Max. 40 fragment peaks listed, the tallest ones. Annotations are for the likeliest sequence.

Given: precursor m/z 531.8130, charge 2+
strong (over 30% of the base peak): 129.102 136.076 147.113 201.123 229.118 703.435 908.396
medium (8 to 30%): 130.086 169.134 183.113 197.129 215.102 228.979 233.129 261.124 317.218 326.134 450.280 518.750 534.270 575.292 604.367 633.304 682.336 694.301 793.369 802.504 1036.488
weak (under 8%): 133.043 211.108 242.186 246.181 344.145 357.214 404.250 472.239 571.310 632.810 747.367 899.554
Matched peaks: 147.113 is y1, 317.218 is y3, 404.250 is y4, 604.367 is y6, 703.435 is y7, 802.504 is y8, 899.554 is y9, 450.280 is y9++, 261.124 is b2, 129.102 is y1-H2O, 130.086 is y1-NH3, 201.123 is y2-NH3, 233.129 is a2, 169.134 is int(PV-CO), 197.129 is int(PV), 357.214 is int(VSVA), 136.076 is imm. Y
Suggested sequence: YPVVTVSVAK
Chance of being right: 0.98
Monoisotopic mass: 1061.6121 Da | Share of listed intensity explained: 59% | Neutral mass: 1061.611 Da | Order not shown by the fragments: T5-V6, V8-A9

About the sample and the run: The sample: organism: Metallosphaera javensis and Candidatus Micrarchaeota ARM-1; material: whole cells; treatment: co-culture with symbiont ARM-1. Cleavage enzyme: trypsin. Instrument: Orbitrap Exploris 480 (fragmentation by HCD).